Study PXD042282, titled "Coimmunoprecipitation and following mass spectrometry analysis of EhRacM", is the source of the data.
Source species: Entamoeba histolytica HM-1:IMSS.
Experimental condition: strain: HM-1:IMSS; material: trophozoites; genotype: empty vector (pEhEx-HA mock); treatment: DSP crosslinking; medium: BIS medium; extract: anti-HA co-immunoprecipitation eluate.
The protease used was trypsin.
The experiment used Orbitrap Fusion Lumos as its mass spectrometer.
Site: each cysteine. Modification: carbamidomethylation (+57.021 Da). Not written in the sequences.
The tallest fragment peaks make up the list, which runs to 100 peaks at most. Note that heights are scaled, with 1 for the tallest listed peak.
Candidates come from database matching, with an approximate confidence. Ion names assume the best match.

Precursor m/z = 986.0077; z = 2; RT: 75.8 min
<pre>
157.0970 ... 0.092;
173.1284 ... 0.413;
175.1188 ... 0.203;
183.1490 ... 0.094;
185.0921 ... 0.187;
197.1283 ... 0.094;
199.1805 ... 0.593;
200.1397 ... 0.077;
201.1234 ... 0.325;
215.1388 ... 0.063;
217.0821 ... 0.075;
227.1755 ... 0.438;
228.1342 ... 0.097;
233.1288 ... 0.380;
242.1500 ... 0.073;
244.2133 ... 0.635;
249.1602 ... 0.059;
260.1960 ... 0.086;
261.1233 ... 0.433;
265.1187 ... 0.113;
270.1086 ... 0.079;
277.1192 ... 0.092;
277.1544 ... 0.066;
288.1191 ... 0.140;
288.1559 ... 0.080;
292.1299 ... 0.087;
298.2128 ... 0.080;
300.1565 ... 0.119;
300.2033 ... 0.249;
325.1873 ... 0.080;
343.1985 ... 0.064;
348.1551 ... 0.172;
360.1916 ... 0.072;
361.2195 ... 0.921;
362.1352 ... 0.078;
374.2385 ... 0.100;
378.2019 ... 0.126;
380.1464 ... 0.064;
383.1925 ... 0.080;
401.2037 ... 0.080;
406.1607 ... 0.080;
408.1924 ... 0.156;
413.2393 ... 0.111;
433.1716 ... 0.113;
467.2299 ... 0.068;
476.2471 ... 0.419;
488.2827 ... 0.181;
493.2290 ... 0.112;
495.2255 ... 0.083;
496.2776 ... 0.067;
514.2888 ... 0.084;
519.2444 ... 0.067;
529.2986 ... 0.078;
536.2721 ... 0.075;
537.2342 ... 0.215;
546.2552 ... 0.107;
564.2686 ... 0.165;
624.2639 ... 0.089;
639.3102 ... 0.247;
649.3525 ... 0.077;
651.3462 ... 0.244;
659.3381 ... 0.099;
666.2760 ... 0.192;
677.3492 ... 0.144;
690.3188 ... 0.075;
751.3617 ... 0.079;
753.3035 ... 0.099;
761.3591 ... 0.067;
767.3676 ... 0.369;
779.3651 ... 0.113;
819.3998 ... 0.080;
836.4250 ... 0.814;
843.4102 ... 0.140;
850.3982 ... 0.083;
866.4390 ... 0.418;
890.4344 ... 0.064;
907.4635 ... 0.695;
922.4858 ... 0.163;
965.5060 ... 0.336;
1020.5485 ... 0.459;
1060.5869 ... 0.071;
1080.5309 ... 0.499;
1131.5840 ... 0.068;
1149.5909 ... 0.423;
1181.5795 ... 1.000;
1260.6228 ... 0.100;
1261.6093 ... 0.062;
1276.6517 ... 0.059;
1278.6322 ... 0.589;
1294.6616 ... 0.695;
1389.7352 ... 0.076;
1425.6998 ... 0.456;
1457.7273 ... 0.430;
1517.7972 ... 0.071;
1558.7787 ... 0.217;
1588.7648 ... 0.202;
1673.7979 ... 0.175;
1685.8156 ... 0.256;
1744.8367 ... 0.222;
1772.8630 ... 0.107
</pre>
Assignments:
175.1188,y1 +R
361.2195,y3 +SV
476.2471,y4 +N(+0.98)
639.3102,y5 +Y
767.3676,y6 +Q
866.4390,y7 +V
965.5060,y8 +V
1080.5309,y9 +D
1181.5795,y10 +T
1294.6616,y11 +L
1457.7273,y12 +Y
1558.7787,y13 +T
1673.7979,y14 +D
1744.8367,y15 +A
227.1755,b2 +LL
298.2128,b3 +A
413.2393,b4 +D
514.2888,b5 +T
677.3492,b6 +Y
1276.6517,y11-H2O
496.2776,b5-H2O
659.3381,b6-H2O
199.1805,a2
649.3525,a6
270.1086,int(ADT-H2O)
288.1191,int(ADT)
300.1565,int(LAD)
360.1916,int(TYL-H2O)
362.1352,int(DTY-H2O)
378.2019,int(TYL)
380.1464,int(DTY)
401.2037,int(LADT)
493.2290,int(DTYL)
Proposed peptide: LLADTYLTDVVQYN(+0.98)SVR 99%
Modified residues: deamidation on N14; Formula: C88H139N21O30; Monoisotopic mass: 1969.9997 Da; Intensity explained: 43%; Bonds covered: 14 of 16; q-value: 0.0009; Order taken from the database: S15-V16